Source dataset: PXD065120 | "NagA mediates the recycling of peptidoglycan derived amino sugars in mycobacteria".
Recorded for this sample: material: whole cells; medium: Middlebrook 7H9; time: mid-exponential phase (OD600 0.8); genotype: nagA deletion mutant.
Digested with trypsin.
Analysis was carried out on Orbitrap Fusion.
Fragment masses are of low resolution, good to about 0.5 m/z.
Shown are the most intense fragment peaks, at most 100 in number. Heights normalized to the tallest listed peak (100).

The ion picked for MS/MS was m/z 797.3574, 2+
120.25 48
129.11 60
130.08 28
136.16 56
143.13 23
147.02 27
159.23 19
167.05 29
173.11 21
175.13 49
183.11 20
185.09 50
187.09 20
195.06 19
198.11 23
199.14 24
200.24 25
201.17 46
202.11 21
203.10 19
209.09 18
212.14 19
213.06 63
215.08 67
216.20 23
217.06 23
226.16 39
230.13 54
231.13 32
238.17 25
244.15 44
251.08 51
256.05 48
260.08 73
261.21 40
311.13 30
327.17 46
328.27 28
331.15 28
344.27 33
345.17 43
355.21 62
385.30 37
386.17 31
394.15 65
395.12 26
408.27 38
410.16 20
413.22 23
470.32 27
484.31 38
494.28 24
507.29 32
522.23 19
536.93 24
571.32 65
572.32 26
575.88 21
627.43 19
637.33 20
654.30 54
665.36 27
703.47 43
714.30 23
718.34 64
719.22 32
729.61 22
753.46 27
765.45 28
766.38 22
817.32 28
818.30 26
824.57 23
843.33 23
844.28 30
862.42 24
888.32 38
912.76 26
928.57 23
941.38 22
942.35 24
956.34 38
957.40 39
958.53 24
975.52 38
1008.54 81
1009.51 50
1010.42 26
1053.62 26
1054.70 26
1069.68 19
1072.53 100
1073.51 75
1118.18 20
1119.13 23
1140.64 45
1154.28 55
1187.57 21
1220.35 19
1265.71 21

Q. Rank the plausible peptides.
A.
* GAMFDPSAVFYM[+15.9949]NK (99%)

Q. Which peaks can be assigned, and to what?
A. 120.25 is imm. F; 129.11 is b2; 136.16 is imm. Y; 147.02 is y1; 260.08 is b3; 261.21 is y2; 408.27 is y3; 494.28 is a5; 522.23 is b5; 536.93 is y9^2; 571.32 is y4; 572.32 is y4 13C; 718.34 is y5; 719.22 is y5 13C; 817.32 is y6; 888.32 is y7; 975.52 is y8; 1072.53 is y9; 1073.51 is y9 13C; 1187.57 is y10

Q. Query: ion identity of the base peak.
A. m/z 1072.53 is due to y9, that is, the last 9 residues (PSAVFYMNK), charge 1+.

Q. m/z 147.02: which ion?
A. At m/z 147.02 the ion is y1, which denotes the last residue (K), charge 1+.

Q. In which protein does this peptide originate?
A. Fructose-1,6-bisphosphatase (glpX, I7FJN7), residues 137 to 150.